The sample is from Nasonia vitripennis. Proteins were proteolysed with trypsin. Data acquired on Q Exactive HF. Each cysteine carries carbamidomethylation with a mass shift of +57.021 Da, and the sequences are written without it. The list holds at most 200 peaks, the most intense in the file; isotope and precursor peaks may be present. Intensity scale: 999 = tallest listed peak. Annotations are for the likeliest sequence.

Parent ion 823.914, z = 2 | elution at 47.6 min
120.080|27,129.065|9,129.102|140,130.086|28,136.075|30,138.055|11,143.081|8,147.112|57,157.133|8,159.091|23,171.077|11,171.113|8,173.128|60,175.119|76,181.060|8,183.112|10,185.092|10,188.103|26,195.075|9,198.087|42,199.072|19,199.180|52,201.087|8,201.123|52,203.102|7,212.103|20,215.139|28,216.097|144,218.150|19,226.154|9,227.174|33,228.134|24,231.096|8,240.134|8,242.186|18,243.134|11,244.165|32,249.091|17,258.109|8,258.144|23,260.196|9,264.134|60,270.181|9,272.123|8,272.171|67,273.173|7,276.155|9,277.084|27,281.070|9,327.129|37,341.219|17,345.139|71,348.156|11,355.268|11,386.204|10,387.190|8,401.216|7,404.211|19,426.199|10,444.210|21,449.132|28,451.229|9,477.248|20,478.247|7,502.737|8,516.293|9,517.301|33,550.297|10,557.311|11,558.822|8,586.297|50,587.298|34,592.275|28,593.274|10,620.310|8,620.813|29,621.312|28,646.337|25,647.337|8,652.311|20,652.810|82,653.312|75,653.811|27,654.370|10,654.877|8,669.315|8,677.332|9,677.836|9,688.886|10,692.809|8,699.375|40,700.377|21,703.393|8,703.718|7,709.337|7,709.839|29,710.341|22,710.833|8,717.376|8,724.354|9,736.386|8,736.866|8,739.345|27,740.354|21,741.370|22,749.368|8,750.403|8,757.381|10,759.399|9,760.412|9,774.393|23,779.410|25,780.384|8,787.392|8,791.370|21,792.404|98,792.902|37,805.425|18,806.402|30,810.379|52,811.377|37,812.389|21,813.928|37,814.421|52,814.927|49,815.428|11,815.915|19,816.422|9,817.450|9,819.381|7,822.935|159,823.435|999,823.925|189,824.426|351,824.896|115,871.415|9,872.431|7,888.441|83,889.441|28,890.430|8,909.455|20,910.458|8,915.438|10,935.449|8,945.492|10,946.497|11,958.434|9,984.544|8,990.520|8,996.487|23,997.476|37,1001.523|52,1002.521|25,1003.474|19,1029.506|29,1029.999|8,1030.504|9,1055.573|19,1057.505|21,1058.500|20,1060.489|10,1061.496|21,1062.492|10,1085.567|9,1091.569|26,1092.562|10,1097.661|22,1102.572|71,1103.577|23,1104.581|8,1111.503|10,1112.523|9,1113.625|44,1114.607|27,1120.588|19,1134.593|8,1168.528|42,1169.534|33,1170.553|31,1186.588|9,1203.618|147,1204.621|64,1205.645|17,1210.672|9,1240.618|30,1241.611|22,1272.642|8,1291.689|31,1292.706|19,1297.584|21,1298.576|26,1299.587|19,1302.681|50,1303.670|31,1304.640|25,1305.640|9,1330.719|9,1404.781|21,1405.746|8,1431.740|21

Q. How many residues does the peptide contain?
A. Peptide length = 14 residues.

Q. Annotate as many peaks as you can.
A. 1203.618 y10 | 216.097 b2 | 129.102 y1-H2O | 888.441 y7 | 345.139 b3 | 1102.572 y9 | 1204.621 y10 M+1 | 147.112 y1 | 1001.523 y8 | 1302.681 y11 | 198.087 b2-H2O | 327.129 b3-H2O | 517.301 y4 | 889.441 y7 M+1 | 130.086 y1-NH3 | 188.103 a2 | 646.337 y5 | 1002.521 y8 M+1 | 258.144 y2-H2O | 774.393 y6 | 1103.577 y9 M+1 | 741.370 b7-H2O | 1431.740 y12 | 444.210 b4 | 404.211 y3 | 199.072 b2-NH3 | 426.199 b4-H2O | 386.204 y3-H2O | 871.415 y7-NH3 | 276.155 y2 | 1186.588 y10-NH3 | 1112.523 b10-H2O | 387.190 y3-NH3 | 1104.581 y9 M+2 | 647.337 y5 M+1

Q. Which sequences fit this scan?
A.
  NTEVTTLNQELQEK: near certain